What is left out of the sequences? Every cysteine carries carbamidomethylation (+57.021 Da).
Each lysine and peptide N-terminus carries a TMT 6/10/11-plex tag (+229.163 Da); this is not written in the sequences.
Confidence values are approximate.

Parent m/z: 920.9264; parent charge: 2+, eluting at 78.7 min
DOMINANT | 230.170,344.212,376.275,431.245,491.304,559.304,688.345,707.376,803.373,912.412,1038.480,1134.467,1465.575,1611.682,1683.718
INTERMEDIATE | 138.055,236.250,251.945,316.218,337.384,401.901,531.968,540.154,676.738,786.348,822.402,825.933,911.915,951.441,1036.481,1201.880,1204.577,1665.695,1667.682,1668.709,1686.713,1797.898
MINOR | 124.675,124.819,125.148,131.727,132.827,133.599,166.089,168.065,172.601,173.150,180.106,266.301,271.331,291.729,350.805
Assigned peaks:
m/z 376.28: y1 +K
m/z 491.30: y2 +D
m/z 707.38: y4 +SE
m/z 822.40: y5 +D
m/z 951.44: y6 +E
m/z 1038.48: y7 +S
m/z 344.21: b1 +N
m/z 431.25: b2 +S
m/z 559.30: b3 +Q
m/z 688.35: b4 +E
m/z 803.37: b5 +D
m/z 1134.47: b8 +SED
m/z 1465.58: b11 +SED
m/z 786.35: b5-NH3
m/z 316.22: a1
m/z 911.92: parent-H2O++
m/z 912.41: parent-NH3++
m/z 230.17: cleaved tag
Putative peptide: NSQEDSEDSEDK (99%)
Formula: C67[13C]8H119N17[15N]2O34
Precursor error: +0.4 ppm
Protein match: Nuclear ubiquitous casein and cyclin-dependent kinase substrate 1 (NUCKS1, Q9H1E3)
Taxon: Homo sapiens
Precursor neutral mass: 1839.838 Da

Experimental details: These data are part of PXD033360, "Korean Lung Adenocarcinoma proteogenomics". The material is from Homo sapiens. Experimental condition: material: lung tissue; clinical group: never-smoker lung adenocarcinoma without EGFR or ALK alteration; extract: tryptic peptides, high-pH reversed-phase fraction, global proteome; fraction: 19. Protease used: trypsin. Spectra from Q Exactive, fragmentation method HCD.